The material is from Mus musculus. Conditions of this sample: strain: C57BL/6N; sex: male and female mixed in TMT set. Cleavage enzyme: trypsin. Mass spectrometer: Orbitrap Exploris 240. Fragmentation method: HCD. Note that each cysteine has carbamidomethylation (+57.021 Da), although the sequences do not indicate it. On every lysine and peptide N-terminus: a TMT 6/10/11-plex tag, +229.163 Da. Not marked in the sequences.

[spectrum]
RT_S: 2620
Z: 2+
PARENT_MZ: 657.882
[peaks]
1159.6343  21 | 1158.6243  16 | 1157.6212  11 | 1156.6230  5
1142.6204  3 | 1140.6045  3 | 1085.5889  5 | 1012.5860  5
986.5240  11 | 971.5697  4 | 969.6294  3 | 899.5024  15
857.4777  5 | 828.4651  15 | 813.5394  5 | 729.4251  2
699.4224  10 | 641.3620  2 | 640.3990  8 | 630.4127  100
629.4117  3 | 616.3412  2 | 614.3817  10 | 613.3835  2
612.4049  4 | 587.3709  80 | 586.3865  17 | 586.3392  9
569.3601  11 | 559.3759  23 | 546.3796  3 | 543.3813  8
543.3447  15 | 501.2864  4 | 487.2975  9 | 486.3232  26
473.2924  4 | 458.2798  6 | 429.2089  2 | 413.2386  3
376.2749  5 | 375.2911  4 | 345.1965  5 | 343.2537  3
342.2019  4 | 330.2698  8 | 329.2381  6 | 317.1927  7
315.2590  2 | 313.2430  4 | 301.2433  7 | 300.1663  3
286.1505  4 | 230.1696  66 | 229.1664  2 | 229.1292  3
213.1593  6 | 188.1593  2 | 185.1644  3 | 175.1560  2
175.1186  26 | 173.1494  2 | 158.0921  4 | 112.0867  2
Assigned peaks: 175.1186 (y1), 487.2975 (y4), 616.3412 (y5), 729.4251 (y6), 857.4777 (y7), 986.5240 (y8), 329.2381 (b1), 458.2798 (b2), 586.3392 (b3), 699.4224 (b4), 828.4651 (b5), 899.5024 (b6), 1012.5860 (b7), 158.0921 (y1-NH3), 286.1505 (y2-NH3), 301.2433 (a1), 112.0867 (imm R-NH3), 230.1696 (tag ion)
Proposed sequence: VEQLEALQR (confidence 99%)
Theoretical neutral mass: 1313.7506 Da; Explained intensity: 30%; Backbone bonds with an ion: 8 of 8; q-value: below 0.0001; Order taken from the database: none